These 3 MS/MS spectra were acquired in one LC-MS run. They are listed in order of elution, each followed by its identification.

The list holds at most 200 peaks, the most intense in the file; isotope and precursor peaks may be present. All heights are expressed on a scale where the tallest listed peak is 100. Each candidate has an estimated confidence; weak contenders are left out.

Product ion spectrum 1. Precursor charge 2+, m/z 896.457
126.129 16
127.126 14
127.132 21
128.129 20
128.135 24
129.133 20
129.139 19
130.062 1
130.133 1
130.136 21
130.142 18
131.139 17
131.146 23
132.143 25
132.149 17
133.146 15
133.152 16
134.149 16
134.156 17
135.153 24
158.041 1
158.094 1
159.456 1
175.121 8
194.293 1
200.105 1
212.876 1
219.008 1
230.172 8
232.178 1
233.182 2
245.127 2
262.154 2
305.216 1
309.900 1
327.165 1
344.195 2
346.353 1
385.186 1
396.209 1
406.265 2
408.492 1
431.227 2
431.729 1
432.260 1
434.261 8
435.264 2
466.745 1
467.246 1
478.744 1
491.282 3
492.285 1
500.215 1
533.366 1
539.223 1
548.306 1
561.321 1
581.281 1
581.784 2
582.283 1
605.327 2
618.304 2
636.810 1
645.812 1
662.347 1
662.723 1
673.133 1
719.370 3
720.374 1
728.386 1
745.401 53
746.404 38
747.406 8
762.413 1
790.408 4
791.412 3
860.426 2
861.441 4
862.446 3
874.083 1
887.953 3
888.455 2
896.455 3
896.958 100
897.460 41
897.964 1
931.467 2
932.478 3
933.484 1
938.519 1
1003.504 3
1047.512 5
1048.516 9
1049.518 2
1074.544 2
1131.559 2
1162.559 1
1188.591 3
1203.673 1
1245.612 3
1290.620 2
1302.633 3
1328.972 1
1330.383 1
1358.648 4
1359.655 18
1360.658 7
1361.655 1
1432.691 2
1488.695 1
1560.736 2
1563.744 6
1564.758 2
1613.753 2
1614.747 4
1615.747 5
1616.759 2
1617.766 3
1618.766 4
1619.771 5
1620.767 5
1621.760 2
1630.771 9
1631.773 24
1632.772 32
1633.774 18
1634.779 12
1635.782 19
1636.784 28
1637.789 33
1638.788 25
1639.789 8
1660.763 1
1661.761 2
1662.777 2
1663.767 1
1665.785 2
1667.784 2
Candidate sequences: {"[TMTpro]-EGGGGGAAADGGAGAAVSR": "confident, 99%"}
PTMs: a TMTpro tag on the N-terminus | Calculated mass: 1790.8832 Da | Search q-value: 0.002 | Observed mass: 1790.899 Da
Assignments: 175.121 (y1) | 262.154 (y2) | 432.260 (y4) | 745.401 (y9) | 860.426 (y10) | 931.467 (y11) | 1358.648 (y18) | 434.261 (b1) | 491.282 (b2) | 548.306 (b3) | 605.327 (b4) | 662.347 (b5) | 719.370 (b6) | 790.408 (b7) | 861.441 (b8) | 932.478 (b9) | 1047.512 (b10) | 158.094 (y1-NH3) | 245.127 (y2-NH3) | 344.195 (y3-NH3) | 406.265 (a1) | 762.413 (a7) | 896.455 (p^2) | 200.105 (internal GAA) | 305.216 (whole tag) | 126.129 (reporter) | 127.126 (reporter) | 127.132 (reporter) | 128.129 (reporter) | 128.135 (reporter) | 129.133 (reporter) | 129.139 (reporter) | 130.133 (reporter) | 130.136 (reporter) | 130.142 (reporter) | 131.139 (reporter) | 131.146 (reporter) | 132.143 (reporter) | 132.149 (reporter) | 133.146 (reporter) | 133.152 (reporter) | 134.149 (reporter) | 134.156 (reporter) | 135.153 (reporter) | 435.264 (b1 iso1) | 492.285 (b2 iso1) | 720.374 (b6 iso1) | 746.404 (y9 iso1) | 747.406 (y9 iso2) | 791.412 (b7 iso1) | 862.446 (b8 iso1) | 933.484 (b9 iso1)

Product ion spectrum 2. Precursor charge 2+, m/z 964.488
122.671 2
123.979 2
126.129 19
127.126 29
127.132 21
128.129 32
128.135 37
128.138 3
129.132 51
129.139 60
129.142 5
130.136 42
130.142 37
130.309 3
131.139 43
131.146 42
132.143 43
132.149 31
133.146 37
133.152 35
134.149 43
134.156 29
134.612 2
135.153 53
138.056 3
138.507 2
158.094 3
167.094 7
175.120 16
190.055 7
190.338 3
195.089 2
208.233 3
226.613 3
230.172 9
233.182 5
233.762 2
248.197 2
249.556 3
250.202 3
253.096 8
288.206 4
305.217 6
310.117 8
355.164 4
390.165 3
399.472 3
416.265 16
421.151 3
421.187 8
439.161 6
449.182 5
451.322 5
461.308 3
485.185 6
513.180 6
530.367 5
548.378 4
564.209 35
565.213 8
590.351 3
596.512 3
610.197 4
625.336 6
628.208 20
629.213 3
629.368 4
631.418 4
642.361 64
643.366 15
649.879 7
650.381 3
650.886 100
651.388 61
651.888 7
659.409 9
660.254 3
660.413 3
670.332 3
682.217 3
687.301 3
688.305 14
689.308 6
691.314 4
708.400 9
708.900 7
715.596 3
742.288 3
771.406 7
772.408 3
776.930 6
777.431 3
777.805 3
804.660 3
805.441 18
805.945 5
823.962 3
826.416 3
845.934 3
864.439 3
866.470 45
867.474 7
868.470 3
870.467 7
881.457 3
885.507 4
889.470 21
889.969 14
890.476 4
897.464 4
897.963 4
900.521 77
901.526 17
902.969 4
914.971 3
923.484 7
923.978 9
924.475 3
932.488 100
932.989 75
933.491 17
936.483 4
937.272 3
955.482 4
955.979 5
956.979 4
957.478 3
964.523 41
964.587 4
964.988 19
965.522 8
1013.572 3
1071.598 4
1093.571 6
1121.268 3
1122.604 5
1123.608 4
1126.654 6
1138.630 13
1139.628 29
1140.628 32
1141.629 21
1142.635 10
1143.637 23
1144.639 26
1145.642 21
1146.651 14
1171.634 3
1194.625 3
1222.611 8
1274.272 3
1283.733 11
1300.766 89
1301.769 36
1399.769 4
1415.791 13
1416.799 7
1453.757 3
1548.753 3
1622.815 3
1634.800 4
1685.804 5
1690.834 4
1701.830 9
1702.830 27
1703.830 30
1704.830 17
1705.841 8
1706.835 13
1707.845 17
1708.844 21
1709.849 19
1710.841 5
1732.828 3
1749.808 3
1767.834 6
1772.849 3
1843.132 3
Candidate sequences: {"[Acetyl]-M[Oxidation]EGHDPK[TMTpro]EPEQLR": "confident, 99%"}
PTMs: acetylation on the N-terminus, oxidation on M1 and a TMTpro tag on K7 | Calculated mass: 1926.9430 Da | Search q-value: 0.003 | Observed mass: 1926.961 Da
Assignments: 175.120 (y1) | 288.206 (y2) | 416.265 (y3) | 642.361 (y5) | 771.406 (y6) | 1300.766 (y8) | 650.886 (y8^2) | 1415.791 (y9) | 708.400 (y9^2) | 776.930 (y10^2) | 805.441 (y11^2) | 190.055 (b1) | 513.180 (b4) | 628.208 (b5) | 158.094 (y1-NH3) | 625.336 (y5-NH3) | 1283.733 (y8-NH3) | 449.182 (b4-CH4SO) | 564.209 (b5-CH4SO) | 610.197 (b5-H2O) | 1093.571 (b7-CH4SO) | 1222.611 (b8-CH4SO) | 485.185 (a4) | 932.488 (p-CH4SO^2) | 955.482 (p-H2O^2) | 310.117 (internal GHD) | 355.164 (internal PEQ) | 439.161 (internal EGHD) | 659.409 (internal PK[TMTpro]E) | 885.507 (internal PK[TMTpro]EPE) | 1013.572 (internal PK[TMTpro]EPEQ) | 305.217 (whole tag) | 126.129 (reporter) | 127.126 (reporter) | 127.132 (reporter) | 128.129 (reporter) | 128.135 (reporter) | 128.138 (reporter) | 129.132 (reporter) | 129.139 (reporter) | 129.142 (reporter) | 130.136 (reporter) | 130.142 (reporter) | 131.139 (reporter) | 131.146 (reporter) | 132.143 (reporter) | 132.149 (reporter) | 133.146 (reporter) | 133.152 (reporter) | 134.149 (reporter) | 134.156 (reporter) | 135.153 (reporter) | 565.213 (b5-CH4SO iso1) | 629.213 (b5 iso1) | 643.366 (y5 iso1) | 651.388 (y8^2 iso1) | 651.888 (y8^2 iso2) | 660.413 (internal PK[TMTpro]E iso1) | 708.900 (y9^2 iso1) | 772.408 (y6 iso1) | 777.431 (y10^2 iso1) | 805.945 (y11^2 iso1) | 932.989 (p-CH4SO^2 iso1) | 933.491 (p-CH4SO^2 iso2) | 955.979 (p-H2O^2 iso1) | 1301.769 (y8 iso1) | 1416.799 (y9 iso1)

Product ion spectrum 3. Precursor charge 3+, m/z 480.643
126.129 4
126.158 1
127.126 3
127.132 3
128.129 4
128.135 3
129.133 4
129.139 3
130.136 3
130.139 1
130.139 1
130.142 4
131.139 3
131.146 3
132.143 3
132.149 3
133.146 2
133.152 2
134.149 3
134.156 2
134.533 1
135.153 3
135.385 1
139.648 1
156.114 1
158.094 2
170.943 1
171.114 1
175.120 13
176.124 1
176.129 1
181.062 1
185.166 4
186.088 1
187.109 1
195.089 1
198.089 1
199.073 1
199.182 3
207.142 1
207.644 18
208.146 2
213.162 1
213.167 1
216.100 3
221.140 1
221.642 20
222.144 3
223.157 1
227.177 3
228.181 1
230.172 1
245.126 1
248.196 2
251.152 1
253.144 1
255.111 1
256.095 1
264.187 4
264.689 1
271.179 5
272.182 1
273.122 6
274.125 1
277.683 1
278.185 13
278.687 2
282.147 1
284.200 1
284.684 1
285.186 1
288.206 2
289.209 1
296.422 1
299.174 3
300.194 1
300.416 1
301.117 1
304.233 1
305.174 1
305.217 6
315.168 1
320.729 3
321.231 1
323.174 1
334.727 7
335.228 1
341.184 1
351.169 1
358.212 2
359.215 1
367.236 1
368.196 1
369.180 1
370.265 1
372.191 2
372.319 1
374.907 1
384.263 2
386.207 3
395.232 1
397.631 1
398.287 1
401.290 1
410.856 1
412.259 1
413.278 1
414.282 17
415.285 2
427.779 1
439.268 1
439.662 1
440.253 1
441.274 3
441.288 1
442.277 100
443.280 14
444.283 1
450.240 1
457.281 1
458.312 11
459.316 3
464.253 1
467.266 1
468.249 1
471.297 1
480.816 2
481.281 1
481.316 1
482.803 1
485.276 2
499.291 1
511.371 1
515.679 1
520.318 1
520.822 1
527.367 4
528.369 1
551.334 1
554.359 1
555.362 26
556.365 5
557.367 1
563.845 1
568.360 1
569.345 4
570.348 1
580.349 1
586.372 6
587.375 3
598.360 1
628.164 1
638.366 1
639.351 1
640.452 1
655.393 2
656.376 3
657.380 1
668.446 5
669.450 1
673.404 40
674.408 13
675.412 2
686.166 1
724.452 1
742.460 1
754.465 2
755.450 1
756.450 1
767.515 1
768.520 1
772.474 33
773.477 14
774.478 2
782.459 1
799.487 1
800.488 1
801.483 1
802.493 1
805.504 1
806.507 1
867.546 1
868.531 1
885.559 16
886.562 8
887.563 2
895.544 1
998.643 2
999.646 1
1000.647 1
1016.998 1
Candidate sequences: {"[TMTpro]-HILVSQGLIR": "confident, 99%"}
PTMs: a TMTpro tag on the N-terminus | Calculated mass: 1438.8945 Da | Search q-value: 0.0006 | Observed mass: 1438.907 Da
Assignments: 175.120 (y1) | 288.206 (y2) | 401.290 (y3) | 458.312 (y4) | 586.372 (y5) | 673.404 (y6) | 772.474 (y7) | 885.559 (y8) | 998.643 (y9) | 442.277 (b1) | 221.642 (b1^2) | 555.362 (b2) | 278.185 (b2^2) | 668.446 (b3) | 334.727 (b3^2) | 767.515 (b4) | 384.263 (b4^2) | 427.779 (b5^2) | 520.318 (b7^2) | 158.094 (y1-NH3) | 271.179 (y2-NH3) | 441.288 (y4-NH3) | 569.345 (y5-NH3) | 655.393 (y6-H2O) | 656.376 (y6-NH3) | 754.465 (y7-H2O) | 755.450 (y7-NH3) | 867.546 (y8-H2O) | 868.531 (y8-NH3) | 482.803 (b6-H2O^2) | 414.282 (a1) | 527.367 (a2) | 640.452 (a3) | 171.114 (internal GL) | 185.166 (internal LV-CO) | 186.088 (internal QG) | 187.109 (internal VS) | 198.089 (internal SQ-H2O) | 199.182 (internal IL-CO) | 213.162 (internal LV) | 216.100 (internal SQ) | 227.177 (internal IL) | 255.111 (internal SQG-H2O) | 273.122 (internal SQG) | 284.200 (internal GLI) | 299.174 (internal QGL) | 300.194 (internal LVS) | 315.168 (internal VSQ) | 372.191 (internal VSQG) | 386.207 (internal SQGL) | 412.259 (internal QGLI) | 413.278 (internal ILVS) | 305.217 (whole tag) | 126.129 (reporter) | 127.126 (reporter) | 127.132 (reporter) | 128.129 (reporter) | 128.135 (reporter) | 129.133 (reporter) | 129.139 (reporter) | 130.136 (reporter) | 130.139 (reporter) | 130.139 (reporter) | 130.142 (reporter) | 131.139 (reporter) | 131.146 (reporter) | 132.143 (reporter) | 132.149 (reporter) | 133.146 (reporter) | 133.152 (reporter) | 134.149 (reporter) | 134.156 (reporter) | 135.153 (reporter) | 176.124 (y1 iso1) | 222.144 (b1^2 iso1) | 228.181 (internal IL iso1) | 272.182 (y2-NH3 iso1) | 274.125 (internal SQG iso1) | 278.687 (b2^2 iso1) | 289.209 (y2 iso1) | 335.228 (b3^2 iso1) | 415.285 (a1 iso1) | 443.280 (b1 iso1) | 444.283 (b1 iso2) | 459.316 (y4 iso1) | 520.822 (b7^2 iso1) | 528.369 (a2 iso1) | 556.365 (b2 iso1) | 557.367 (b2 iso2) | 570.348 (y5-NH3 iso1) | 587.375 (y5 iso1) | 657.380 (y6-NH3 iso1) | 669.450 (b3 iso1) | 674.408 (y6 iso1) | 675.412 (y6 iso2) | 756.450 (y7-NH3 iso1) | 768.520 (b4 iso1) | 773.477 (y7 iso1) | 774.478 (y7 iso2) | 886.562 (y8 iso1) | 887.563 (y8 iso2) | 999.646 (y9 iso1) | 1000.647 (y9 iso2)

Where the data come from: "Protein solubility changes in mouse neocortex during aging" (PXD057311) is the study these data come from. The sample was obtained from Mus musculus. Recorded for this sample: run type: fraction series; material: neocortex; fraction: basic pH fraction 20. Proteins were digested with trypsin. The spectra come from Orbitrap Exploris 480, and fragmentation was by HCD.